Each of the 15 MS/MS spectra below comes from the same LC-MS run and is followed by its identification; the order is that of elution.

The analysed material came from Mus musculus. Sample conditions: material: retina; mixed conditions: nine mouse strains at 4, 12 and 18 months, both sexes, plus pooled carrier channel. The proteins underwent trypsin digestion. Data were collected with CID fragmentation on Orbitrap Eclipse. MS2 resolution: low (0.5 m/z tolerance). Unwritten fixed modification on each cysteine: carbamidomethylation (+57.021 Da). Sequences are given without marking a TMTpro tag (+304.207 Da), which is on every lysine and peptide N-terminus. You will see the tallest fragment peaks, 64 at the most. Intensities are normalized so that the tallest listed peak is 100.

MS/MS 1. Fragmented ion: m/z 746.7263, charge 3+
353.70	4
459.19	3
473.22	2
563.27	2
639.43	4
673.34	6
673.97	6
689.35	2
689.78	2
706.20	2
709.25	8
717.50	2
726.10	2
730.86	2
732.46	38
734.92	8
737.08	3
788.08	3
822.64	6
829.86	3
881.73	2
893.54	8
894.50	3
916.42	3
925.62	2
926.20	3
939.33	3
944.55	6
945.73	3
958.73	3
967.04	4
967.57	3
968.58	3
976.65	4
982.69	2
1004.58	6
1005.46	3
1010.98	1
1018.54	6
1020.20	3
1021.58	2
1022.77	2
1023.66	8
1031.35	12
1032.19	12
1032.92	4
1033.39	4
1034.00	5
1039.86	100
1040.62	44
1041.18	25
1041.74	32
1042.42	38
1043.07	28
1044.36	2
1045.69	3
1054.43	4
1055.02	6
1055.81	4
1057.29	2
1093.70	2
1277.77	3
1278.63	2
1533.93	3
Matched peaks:
1032.19  b19++
893.54  y9+
673.34  b11++
944.55  b7-NH3+
639.43  y13++
894.50  y9+ M+1
1277.77  y13+
788.08  b14++
945.73  b7-NH3+ M+1
689.78  y14++
925.62  b17++
1278.63  y13+ M+1
1093.70  y11+
689.35  b4-NH3+
563.27  y5+
Suggested sequence: GTSRPGTPSAEAASTSSTLR
Confidence in the match: almost certain, 99%
Modifications: only the fixed ones
Stretches of unproven order: G1-G6, P8-S9, A10-E11, A12-S14, T18-L19

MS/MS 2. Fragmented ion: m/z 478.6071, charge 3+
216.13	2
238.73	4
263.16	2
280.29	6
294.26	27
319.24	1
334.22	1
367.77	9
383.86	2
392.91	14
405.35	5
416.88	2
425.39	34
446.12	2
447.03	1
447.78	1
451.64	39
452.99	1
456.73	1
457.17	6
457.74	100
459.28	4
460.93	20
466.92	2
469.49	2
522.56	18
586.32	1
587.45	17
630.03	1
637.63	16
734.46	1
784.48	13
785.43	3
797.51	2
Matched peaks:
451.64  y1+
522.56  y2+
637.63  b3+
392.91  b4++
784.48  b4+
457.17  b5++
785.43  b4+ M+1
383.86  b4-H2O++
Suggested sequence: ATCFQAK
Confidence in the match: almost certain, 98%
Modifications: only the fixed ones
Stretches of unproven order: A1-C3

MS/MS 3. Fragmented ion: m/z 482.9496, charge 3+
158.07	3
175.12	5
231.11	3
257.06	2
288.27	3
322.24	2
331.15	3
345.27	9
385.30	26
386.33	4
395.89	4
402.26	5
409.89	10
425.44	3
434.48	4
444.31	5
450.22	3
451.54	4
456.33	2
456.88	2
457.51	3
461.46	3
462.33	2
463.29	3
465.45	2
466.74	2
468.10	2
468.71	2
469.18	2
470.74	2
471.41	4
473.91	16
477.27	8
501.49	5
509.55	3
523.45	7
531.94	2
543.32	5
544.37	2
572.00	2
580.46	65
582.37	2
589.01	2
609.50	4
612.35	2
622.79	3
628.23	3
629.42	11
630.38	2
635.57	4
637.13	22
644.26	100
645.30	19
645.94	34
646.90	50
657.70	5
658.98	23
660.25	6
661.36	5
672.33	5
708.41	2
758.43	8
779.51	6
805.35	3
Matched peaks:
580.46  b7++
385.30  y3-NH3+
637.13  b8++
473.91  b5++
629.42  y5+
409.89  b4++
345.27  b3++
758.43  y6+
523.45  b6++
402.26  y3+
444.31  y7++
175.12  y1+
386.33  y3-NH3+ M+1
288.27  y2+
158.07  y1-NH3+
461.46  b1+
630.38  y5+ M+1
Suggested sequence: RVEEQVNLR
Confidence in the match: almost certain, 99%
Modifications: only the fixed ones
Stretches of unproven order: none

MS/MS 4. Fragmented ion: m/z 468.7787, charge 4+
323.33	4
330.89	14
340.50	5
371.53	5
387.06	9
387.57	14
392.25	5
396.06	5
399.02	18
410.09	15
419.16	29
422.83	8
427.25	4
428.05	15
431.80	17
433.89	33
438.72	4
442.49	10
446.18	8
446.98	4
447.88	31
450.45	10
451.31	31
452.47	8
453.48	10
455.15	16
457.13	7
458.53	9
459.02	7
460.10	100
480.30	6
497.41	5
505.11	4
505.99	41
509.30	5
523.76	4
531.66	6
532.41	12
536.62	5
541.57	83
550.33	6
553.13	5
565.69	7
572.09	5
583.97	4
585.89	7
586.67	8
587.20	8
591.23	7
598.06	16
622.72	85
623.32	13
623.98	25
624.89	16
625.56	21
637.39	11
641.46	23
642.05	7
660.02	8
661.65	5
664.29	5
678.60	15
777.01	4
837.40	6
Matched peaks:
541.57  y7++
505.99  y6++
451.31  y1+
641.46  y9++ or y3-H2O+
399.02  y4++ or y8+++
431.80  b6++
598.06  y8++
428.05  y9+++
452.47  y1+ M+1
591.23  b3+
Suggested sequence: TGQSLATLHAHK
Confidence in the match: almost certain, 98%
Modifications: only the fixed ones
Stretches of unproven order: T1-Q3, T7-H11

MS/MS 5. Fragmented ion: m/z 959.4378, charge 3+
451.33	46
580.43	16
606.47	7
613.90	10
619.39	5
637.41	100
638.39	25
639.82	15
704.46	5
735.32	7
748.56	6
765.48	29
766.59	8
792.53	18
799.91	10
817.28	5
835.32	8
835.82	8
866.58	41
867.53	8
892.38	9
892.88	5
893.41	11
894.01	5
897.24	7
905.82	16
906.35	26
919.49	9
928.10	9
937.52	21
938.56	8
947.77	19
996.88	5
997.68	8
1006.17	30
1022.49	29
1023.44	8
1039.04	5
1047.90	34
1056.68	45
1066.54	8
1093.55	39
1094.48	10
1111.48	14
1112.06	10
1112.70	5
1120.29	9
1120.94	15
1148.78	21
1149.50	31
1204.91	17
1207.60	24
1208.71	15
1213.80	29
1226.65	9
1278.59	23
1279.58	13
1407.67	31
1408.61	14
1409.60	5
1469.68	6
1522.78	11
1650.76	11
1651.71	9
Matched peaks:
637.41  y3+
451.33  y1+
1056.68  b17++
866.58  y5+
1093.55  b8+
1407.67  b11+
1006.17  b16++
765.48  y4+
1213.80  b20++
1022.49  b7+
906.35  b14++
638.39  y3+ M+1
1207.60  b9+
1278.59  b10+
937.52  y6+
792.53  b5+
580.43  y2+
1208.71  b9+ M+1
639.82  b10++
1120.94  b18++
1408.61  b11+ M+1
1111.48  b18-H2O++
1279.58  b10+ M+1
1650.76  b13+
1522.78  b12+
893.41  b6+
613.90  y8++
1094.48  b8+ M+1
799.91  y11++
892.38  y13++
928.10  y14++
1651.71  b13+ M+1
1226.65  y8+
835.82  y12++
1066.54  y7+
766.59  y4+ M+1
867.53  y5+ M+1
1023.44  b7+ M+1
938.56  y6+ M+1
606.47  b3+
735.32  y10++
748.56  y4-NH3+
1469.68  y10+
996.88  b16-H2O++
619.39  y3-H2O+
704.46  b11++
Suggested sequence: DGEGETEANAEDQCEATQGEK
Confidence in the match: almost certain, 99%
Modifications: only the fixed ones
Stretches of unproven order: D1-E3, G4-E5

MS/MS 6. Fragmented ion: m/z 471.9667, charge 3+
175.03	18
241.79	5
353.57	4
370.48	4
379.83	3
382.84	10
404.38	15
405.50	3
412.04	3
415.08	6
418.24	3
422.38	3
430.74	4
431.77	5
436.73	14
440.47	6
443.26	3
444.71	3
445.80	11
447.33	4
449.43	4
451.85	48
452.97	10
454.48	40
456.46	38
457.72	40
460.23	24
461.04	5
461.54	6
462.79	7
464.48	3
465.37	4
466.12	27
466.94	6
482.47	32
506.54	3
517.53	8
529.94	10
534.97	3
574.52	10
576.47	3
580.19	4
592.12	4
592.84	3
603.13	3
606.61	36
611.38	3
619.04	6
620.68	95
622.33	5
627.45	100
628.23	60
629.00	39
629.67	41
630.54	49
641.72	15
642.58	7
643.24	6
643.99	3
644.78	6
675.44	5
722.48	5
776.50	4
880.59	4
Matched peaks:
620.68  b9++
482.47  y4+
466.12  precursor-H2O+++
175.03  y1+
404.38  b1+
574.52  b3+
517.53  b2+
675.44  b4+
370.48  y6++
449.43  y8++
776.50  b5+
405.50  b1+ M+1
Suggested sequence: VIGTTRPPLR
Confidence in the match: almost certain, 98%
Modifications: only the fixed ones
Stretches of unproven order: P7-L9

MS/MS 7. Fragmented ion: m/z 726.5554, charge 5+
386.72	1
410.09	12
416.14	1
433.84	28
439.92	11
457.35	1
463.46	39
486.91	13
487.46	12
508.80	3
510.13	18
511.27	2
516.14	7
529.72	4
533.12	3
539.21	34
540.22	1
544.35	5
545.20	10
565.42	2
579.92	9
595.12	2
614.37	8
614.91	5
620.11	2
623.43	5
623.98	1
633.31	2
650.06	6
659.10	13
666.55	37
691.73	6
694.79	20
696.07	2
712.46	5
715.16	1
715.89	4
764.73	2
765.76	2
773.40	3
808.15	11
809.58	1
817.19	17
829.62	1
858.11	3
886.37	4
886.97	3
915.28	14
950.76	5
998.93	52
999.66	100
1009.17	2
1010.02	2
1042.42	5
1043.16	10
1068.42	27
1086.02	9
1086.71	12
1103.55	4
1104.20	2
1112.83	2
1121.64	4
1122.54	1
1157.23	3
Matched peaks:
998.93  y19++
666.55  y19+++
694.79  b13++
817.19  b16++
915.28  y17++
659.10  b12++
579.92  b10++
1086.02  y21++
544.35  b9++
1042.42  y20++
623.43  b11++
950.76  y18++
886.37  y16++
1121.64  y22++
773.40  b15++
858.11  y15++
1157.23  y23++
508.80  b8++
Suggested sequence: RPAASSAAAASAAASSPAGGGGEAQELLEHCGVCR
Confidence in the match: highly likely, 90%
Modifications: only the fixed ones
Stretches of unproven order: R1-A8, G21-R35

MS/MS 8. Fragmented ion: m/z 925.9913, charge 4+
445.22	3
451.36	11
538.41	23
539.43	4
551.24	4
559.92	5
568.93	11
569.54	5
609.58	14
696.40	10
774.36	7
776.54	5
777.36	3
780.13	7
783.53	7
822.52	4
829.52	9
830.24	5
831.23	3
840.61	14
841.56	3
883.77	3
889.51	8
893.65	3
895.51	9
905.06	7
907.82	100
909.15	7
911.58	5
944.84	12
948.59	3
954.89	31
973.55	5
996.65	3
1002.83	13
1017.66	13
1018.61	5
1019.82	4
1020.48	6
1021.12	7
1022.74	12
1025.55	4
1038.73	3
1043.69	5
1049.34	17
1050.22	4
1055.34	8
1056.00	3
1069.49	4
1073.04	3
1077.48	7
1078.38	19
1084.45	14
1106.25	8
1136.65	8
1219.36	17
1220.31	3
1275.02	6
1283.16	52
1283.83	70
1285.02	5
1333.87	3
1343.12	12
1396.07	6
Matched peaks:
907.82  b13++
1283.16  b20++
538.41  y2+
1219.36  b19++
609.58  y3+
840.61  y6+
1017.66  b6+
1022.74  y17++
944.84  y16++
1343.12  y23++
568.93  y9++
451.36  y1+
696.40  y4+
895.51  y23+++
829.52  b12++
1136.65  y9+
1106.25  b17++
889.51  b5+
783.53  y5+
1018.61  b6+ M+1
776.54  b4+
911.58  y7+
539.43  y2+ M+1
841.56  y6+ M+1
777.36  b4+ M+1
Suggested sequence: LQVMIQPSEDIVRPENGPEQPQAGSSASK
Confidence in the match: almost certain, 99%
Modifications: only the fixed ones
Stretches of unproven order: L1-M4, P7-V12, P14-G17, P18-E19, P21-Q22

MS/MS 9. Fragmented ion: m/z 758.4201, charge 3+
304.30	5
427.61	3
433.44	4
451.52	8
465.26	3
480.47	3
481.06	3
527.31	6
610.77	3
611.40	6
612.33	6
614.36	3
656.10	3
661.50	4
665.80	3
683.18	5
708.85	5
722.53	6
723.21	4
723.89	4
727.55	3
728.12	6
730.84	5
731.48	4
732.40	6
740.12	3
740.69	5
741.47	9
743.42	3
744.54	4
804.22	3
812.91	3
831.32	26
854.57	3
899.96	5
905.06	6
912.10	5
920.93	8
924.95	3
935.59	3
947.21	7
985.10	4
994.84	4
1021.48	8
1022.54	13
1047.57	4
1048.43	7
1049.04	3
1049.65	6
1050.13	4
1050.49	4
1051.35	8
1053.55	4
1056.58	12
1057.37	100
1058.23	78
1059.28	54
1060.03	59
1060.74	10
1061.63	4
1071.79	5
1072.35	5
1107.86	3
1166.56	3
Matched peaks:
831.32  y11++
741.47  b3+
451.52  y1+
905.06  y12++
912.10  b12++
1053.55  b6+
854.57  b4+
1166.56  b7+
1107.86  y6+
465.26  b1+
Suggested sequence: CFELQALLEEERK
Confidence in the match: highly likely, 90%
Modifications: only the fixed ones
Stretches of unproven order: Q5-A6, L8-R12

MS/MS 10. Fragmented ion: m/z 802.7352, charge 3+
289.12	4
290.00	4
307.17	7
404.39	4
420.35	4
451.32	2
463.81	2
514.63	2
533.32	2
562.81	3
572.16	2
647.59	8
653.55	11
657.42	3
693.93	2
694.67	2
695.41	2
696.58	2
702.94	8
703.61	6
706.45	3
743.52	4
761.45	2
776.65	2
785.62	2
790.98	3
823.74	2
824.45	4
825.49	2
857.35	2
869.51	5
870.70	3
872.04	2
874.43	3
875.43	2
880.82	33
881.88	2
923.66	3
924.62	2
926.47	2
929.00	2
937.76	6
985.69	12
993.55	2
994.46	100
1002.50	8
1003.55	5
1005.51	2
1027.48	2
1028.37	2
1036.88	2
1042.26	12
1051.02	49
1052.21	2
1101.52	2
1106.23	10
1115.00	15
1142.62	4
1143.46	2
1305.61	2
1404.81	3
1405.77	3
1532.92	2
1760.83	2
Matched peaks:
994.46  b15++
1051.02  b16++
880.82  b13++
1115.00  b17++
653.55  b9++
647.59  y5+
702.94  b10++
1002.50  y8+
307.17  y2+
937.76  b14++
1003.55  y8+ M+1
869.51  b5+
1142.62  b8+
289.12  y2-H2O+
404.39  b1+
420.35  y3+
743.52  y6-NH3+
874.43  y7+
870.70  b5+ M+1
706.45  b4+
1405.77  b10+ M+1
1404.81  b10+
1305.61  b9+
875.43  y7+ M+1
1143.46  b8+ M+1
Suggested sequence: VSNTYGTDYVQNLNLLQC
Confidence in the match: almost certain, 99%
Modifications: only the fixed ones
Stretches of unproven order: S2-T4, G6-D8, N12-L13

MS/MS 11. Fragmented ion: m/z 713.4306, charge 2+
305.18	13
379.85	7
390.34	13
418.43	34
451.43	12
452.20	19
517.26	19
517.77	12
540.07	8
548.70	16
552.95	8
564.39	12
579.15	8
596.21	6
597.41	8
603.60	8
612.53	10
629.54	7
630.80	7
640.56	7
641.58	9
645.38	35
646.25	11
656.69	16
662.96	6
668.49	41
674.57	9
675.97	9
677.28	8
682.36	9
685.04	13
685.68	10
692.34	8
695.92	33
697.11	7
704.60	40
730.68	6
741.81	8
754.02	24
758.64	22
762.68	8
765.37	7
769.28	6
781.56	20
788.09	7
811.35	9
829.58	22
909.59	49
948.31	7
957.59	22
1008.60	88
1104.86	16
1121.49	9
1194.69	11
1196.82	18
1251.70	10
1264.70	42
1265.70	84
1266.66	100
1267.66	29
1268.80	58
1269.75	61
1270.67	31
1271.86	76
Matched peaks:
1008.60  y8+
909.59  y7+
668.49  y5+
704.60  precursor-H2O++
645.38  b3+
418.43  b1+
758.64  b4+
829.58  b5+
957.59  b6+
781.56  y6+
517.26  b2+
1104.86  b7+
390.34  a1+
305.18  y2-NH3+
451.43  y3-H2O+
646.25  b3+ M+1
1251.70  b8+
597.41  y4+
730.68  a4+
Suggested sequence: LVQIAQFFR
Confidence in the match: almost certain, 99%
Modifications: only the fixed ones
Stretches of unproven order: none

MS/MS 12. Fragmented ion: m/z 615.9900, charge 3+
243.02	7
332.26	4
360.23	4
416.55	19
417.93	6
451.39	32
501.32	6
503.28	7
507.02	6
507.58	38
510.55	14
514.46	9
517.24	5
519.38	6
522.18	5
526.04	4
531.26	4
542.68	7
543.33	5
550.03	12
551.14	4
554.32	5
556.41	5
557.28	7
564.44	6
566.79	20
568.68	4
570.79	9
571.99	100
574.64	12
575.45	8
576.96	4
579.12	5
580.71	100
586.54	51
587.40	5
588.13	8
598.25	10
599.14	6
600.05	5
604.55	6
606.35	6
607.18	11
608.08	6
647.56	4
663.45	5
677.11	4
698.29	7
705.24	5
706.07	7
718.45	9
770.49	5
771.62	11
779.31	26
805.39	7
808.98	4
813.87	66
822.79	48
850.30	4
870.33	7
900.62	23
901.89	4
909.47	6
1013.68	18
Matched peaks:
822.79  b12++
779.31  b11++
900.62  y8+
416.55  b5++
718.45  b4+
501.32  b2-H2O+
519.38  b2+
647.56  b3+
Suggested sequence: LTQALDNYEGFSLA
Confidence in the match: highly likely, 90%
Modifications: only the fixed ones
Stretches of unproven order: L1-T2, N7-F11, L13-A14

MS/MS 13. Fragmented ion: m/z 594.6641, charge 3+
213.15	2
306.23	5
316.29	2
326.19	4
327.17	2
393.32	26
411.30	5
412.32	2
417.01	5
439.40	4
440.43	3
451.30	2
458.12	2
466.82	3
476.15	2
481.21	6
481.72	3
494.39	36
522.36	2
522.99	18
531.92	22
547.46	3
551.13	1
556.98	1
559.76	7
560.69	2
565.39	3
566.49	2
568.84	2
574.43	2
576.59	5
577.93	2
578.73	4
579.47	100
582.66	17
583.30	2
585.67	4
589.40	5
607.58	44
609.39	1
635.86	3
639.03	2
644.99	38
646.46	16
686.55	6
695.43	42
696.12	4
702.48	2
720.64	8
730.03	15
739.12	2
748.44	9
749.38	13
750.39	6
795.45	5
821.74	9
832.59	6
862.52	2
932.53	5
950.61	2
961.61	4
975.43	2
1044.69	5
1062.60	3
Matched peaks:
579.47  b7-H2O++
607.58  y5+
695.43  b9++
644.99  b8++
494.39  y4+
393.32  y3+
531.92  b6++
522.99  b6-H2O++
646.46  b3+
730.03  b10-H2O++
821.74  y7+
720.64  y6+
832.59  b4+
1044.69  b6-H2O+
589.40  y5-H2O+
306.23  y2+
411.30  y7++
961.61  b5+
547.46  b2+
1062.60  b6+
739.12  b10++
950.61  y8+
568.84  y9++
Suggested sequence: LEVWETLLTSMR
Confidence in the match: almost certain, 99%
Modifications: only the fixed ones
Stretches of unproven order: L1-E2, M11-R12

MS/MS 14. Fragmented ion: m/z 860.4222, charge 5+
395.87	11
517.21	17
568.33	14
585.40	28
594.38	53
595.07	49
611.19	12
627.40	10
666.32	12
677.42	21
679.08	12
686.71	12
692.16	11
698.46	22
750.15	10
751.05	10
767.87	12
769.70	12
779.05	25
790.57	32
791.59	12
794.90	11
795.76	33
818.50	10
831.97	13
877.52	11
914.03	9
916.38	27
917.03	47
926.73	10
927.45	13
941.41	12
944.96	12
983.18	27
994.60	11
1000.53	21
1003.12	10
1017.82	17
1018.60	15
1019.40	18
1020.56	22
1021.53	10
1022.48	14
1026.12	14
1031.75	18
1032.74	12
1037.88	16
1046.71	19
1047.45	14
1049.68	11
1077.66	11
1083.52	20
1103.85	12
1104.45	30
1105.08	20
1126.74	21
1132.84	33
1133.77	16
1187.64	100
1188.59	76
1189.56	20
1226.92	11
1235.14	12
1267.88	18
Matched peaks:
1187.64  y10+
1188.59  y10+ M+1
594.38  y10++
1132.84  y20++
790.57  b5+
585.40  y5+
698.46  y6+
677.42  b4+
1046.71  b18++ or y18-H2O++
568.33  y5-NH3+
927.45  y8+
791.59  b5+ M+1
877.52  b6+
Suggested sequence: TLSAISSSTDPTSYDGFGPFMPGFETIPYNDLPALER
Confidence in the match: highly likely, 90%
Modifications: only the fixed ones
Stretches of unproven order: T1-A4, S7-F17, G18-I27, P28-Y29, N30-D31, P33-R37

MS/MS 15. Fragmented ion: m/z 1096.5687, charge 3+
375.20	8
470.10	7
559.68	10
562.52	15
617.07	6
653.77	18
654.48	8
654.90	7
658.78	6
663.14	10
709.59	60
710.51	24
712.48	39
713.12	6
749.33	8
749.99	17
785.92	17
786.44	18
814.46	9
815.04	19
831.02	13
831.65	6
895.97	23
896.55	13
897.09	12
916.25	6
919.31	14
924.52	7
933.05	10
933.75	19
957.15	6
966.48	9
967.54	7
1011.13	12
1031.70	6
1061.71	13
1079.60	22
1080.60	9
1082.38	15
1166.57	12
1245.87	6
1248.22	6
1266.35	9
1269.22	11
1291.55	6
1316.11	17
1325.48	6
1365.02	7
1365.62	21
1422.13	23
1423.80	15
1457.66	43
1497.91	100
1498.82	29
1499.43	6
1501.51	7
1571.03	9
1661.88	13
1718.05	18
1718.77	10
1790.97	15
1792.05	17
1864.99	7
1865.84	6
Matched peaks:
1497.91  y14+
709.59  b4+
1457.66  b25++
712.48  b11++
1498.82  y14+ M+1
710.51  b4+ M+1
895.97  b14++
1422.13  b24++
1079.60  b7+
1365.62  b23++
1718.05  y16+
1316.11  b22++
1792.05  b14+ M+1
1423.80  b11+
562.52  b3+
1790.97  b14+
831.02  y15++
1061.71  y20++ or b7-H2O+
1011.13  y19++
663.14  b10++
559.68  y5+
933.05  y17++
1571.03  b12+
966.48  b6+
1080.60  b7+ M+1
1266.35  b21++
749.33  y14++
375.20  y3+
1864.99  y17+
967.54  b6+ M+1
1865.84  y17+ M+1
Suggested sequence: SVAFPCISTGVFGYPNEEAAEVVLASLR
Confidence in the match: almost certain, 99%
Modifications: only the fixed ones
Stretches of unproven order: S1-A3, P5-C6, S8-T9, P15-E21, S26-R28